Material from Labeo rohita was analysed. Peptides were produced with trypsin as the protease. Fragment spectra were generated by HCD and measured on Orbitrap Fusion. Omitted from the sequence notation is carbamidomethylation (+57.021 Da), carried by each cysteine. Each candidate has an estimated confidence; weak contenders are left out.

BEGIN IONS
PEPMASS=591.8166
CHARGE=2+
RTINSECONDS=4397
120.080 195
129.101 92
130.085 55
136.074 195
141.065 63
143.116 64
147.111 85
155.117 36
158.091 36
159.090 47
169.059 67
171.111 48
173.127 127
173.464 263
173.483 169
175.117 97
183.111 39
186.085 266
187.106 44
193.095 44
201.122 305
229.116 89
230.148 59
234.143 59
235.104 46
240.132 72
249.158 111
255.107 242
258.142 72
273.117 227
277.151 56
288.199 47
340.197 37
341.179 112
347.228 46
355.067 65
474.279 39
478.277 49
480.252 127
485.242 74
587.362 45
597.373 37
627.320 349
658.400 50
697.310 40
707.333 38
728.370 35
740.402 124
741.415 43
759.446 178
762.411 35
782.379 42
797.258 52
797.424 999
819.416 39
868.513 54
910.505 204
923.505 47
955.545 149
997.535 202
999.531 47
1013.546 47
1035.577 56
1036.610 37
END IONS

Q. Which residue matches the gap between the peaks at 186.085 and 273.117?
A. A gap of 87.032 fits serine (S), residue mass 87.032.

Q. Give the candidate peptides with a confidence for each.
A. ANSIGIFGTFR
Match confidence: very high, 99%

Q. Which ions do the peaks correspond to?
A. 120.08 (immonium F), 143.12 (int. IG-CO), 158.09 (a2), 169.06 (b2-NH3), 171.11 (int. IG), 173.13 (int. SI-CO), 175.12 (y1), 183.11 (int. SI-H2O), 186.09 (b2), 201.12 (int. SI), 240.13 (int. SIG-H2O), 255.11 (b3-H2O), 258.14 (int. SIG), 273.12 (b3), 480.25 (y4), 627.32 (y5), 740.40 (y6), 797.42 (y7), 910.51 (y8), 997.54 (y9)